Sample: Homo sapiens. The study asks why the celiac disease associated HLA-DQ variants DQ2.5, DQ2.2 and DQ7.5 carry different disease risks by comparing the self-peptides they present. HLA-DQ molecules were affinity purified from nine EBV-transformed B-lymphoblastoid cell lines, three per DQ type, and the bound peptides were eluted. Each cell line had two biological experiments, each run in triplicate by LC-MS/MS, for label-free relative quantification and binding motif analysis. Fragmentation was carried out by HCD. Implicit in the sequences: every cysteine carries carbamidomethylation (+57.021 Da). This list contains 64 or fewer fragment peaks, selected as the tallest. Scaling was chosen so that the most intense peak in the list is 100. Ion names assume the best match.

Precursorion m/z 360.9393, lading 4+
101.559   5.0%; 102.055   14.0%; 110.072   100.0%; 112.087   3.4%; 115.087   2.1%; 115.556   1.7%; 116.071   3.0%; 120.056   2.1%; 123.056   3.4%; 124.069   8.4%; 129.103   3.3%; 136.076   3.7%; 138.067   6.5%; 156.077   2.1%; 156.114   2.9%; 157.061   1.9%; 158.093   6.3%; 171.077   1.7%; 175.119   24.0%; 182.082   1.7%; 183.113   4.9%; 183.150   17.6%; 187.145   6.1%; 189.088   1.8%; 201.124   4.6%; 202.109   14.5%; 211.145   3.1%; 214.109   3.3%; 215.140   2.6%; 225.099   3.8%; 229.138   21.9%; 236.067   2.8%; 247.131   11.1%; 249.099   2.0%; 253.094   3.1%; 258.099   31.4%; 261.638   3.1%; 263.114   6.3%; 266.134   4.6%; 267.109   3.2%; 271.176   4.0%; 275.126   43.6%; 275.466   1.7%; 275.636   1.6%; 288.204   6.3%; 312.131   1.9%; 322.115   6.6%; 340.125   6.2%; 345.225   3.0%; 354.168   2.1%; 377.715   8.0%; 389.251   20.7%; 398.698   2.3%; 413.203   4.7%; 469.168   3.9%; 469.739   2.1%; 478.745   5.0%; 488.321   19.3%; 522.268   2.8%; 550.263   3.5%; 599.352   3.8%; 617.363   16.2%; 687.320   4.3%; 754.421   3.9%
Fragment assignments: y1 +R (175.119) | y2 +L (288.204) | y3 +T (389.251) | y4 +V (488.321) | y5 +E (617.363) | y6 +H (754.421) | y6^2 (377.715) | y8^2 +SD (478.745) | b2 +HH (275.126) | b2^2 (138.067) | b6 (687.320) | b7^3 +H (275.466) | y1-NH3 (158.093) | y2-NH3 (271.176) | y5-H2O (599.352) | y8-H2O^2 (469.739) | b3-H2O (354.168) | a2 (247.131) | internal IS-H2O (183.113) | internal PI-CO (183.150) | internal TL-CO (187.145) | internal IS (201.124) | internal PI (211.145) | internal TL (215.140) | internal DH-CO (225.099) | internal HE-H2O (249.099) | internal DH (253.094) | internal HE (267.109) | internal SDH-H2O (322.115) | internal SDH (340.125) | internal PISD (413.203) | internal SDHE (469.168) | internal PISDH (550.263) | E immonium (102.055) | H immonium (110.072) | R-NH3 immonium (112.087)
What it could be:
- HHPISDHEVTLR	99%
Intensity explained: 73%; Neutral mass: 1439.728 Da; Order taken from the database: P3-I4, S5-D6